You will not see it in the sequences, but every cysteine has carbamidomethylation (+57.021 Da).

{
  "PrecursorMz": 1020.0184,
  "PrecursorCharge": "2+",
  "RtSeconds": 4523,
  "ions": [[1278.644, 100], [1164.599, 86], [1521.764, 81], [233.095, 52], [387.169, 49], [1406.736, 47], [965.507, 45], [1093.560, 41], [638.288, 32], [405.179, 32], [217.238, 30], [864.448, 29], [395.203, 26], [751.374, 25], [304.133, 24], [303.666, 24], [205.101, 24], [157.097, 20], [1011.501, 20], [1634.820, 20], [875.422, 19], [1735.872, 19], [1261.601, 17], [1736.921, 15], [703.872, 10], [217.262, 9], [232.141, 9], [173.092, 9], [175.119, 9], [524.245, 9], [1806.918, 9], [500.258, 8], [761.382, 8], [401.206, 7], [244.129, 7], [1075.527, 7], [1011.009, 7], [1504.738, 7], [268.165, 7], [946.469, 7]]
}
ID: TMATIDKNAQTLLNEYGR (confident)
Monoisotopic mass: 2038.0153 Da; Organism: Streptococcus mutans; Measured neutral mass: 2038.022 Da; Residues the ladder does not order: T1-M2
Matched peaks: y1 at 175.12, y2 at 232.14, y3 at 395.20, y4 at 524.25, y5 at 638.29, y6 at 751.37, y7 at 864.45, y8 at 965.51, y9 at 1093.56, y10 at 1164.60, y11 at 1278.64, y12 at 1406.74, y12^2+ at 703.87, y13 at 1521.76, y15 at 1735.87, y16 at 1806.92, b2 at 233.10, b3 at 304.13, b4 at 405.18, b7 at 761.38, b8 at 875.42, b9 at 946.47, y11-17 at 1261.60, y13-17 at 1504.74, b4-18 at 387.17, b5-18 at 500.26, a2 at 205.10, precursor-18^2+ at 1011.01, precursor-17^2+ at 1011.50, internal-AT at 173.09, internal-DK at 244.13, internal-ATID at 401.21

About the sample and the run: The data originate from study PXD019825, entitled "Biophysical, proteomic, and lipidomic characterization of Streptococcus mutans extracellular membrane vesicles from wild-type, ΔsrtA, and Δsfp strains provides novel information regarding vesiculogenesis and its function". Sample: Streptococcus mutans serotype C. Streptococcus mutans wild type and deletion mutants of sortase A and the 4'-phosphopantetheinyl transferase Sfp were compared. These runs are the proteomes of cytoplasmic membrane preparations from each strain. The design tests how the gene deletions change the membrane proteome. Conditions of this sample: material: cytoplasmic membrane; medium: Terleckyj defined medium; genotype: wild type. Digestion of the proteins employed trypsin. These spectra were measured on Q Exactive HF.